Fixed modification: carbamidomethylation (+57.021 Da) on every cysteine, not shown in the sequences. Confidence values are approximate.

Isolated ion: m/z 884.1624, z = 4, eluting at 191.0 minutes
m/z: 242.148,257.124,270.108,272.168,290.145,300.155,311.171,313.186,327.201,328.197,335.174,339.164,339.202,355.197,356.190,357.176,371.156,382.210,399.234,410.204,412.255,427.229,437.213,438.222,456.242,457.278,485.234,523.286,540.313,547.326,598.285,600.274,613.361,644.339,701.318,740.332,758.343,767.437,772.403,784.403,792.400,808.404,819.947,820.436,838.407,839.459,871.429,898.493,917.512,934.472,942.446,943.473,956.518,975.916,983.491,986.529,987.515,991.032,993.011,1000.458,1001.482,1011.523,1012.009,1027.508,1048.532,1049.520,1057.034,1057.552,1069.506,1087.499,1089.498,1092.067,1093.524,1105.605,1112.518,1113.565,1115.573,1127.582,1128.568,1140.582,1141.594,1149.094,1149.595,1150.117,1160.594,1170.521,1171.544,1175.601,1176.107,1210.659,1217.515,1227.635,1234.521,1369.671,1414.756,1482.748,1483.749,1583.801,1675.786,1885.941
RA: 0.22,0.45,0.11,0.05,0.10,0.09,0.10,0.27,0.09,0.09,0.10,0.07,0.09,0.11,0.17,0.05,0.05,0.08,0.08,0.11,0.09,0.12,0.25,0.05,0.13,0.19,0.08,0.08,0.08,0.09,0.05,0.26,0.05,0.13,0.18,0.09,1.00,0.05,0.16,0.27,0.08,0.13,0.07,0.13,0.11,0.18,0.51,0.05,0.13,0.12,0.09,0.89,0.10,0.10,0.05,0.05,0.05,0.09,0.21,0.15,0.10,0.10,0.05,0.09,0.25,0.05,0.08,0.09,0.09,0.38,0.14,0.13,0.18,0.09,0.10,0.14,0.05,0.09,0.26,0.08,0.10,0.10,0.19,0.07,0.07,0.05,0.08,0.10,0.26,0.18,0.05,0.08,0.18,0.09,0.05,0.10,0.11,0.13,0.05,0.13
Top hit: MKEAALQIAGDPSGITPGDCSSLM(ox)SEIGTYFDR
Confidence: almost certain, 99%
Monoisotopic mass: 3532.6160 Da | Precursor mass error: +1.3 ppm | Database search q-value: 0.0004 | Measured neutral mass: 3532.620 Da
Annotation: {"242.148": "internal IAG", "257.124": "b5-H2O^2+", "270.108": "internal GDP", "290.145": "y2", "300.155": "internal EIG", "313.186": "internal ALQ", "355.197": "internal PSGI", "357.176": "internal IAGD", "371.156": "y6-NH3^2+", "437.213": "y3", "456.242": "internal PSGIT", "600.274": "y4", "644.339": "b6", "701.318": "y5", "740.332": "y6-H2O", "758.343": "y6", "772.403": "b7", "792.400": "b16^2+", "871.429": "y7", "956.518": "b9", "975.916": "y17^2+", "1000.458": "y8", "1069.506": "y9-H2O", "1087.499": "y9", "1128.568": "b11", "1217.515": "y10-NH3", "1234.521": "y10", "1369.671": "b14", "1482.748": "b15", "1483.749": "b15 isotope", "1583.801": "b16"}

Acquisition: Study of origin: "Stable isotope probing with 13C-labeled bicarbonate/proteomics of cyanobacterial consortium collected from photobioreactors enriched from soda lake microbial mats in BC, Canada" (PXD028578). Experimental condition: organism: cyanobacterial consortium (Candidatus Phormidium alkaliphilum with heterotrophic bacteria); material: cell pellet; treatment: 13C-bicarbonate (2% 13C); setting: stirred photobioreactor, 16:8 h light:dark. Digestion enzyme: trypsin. Acquired on Q Exactive with HCD.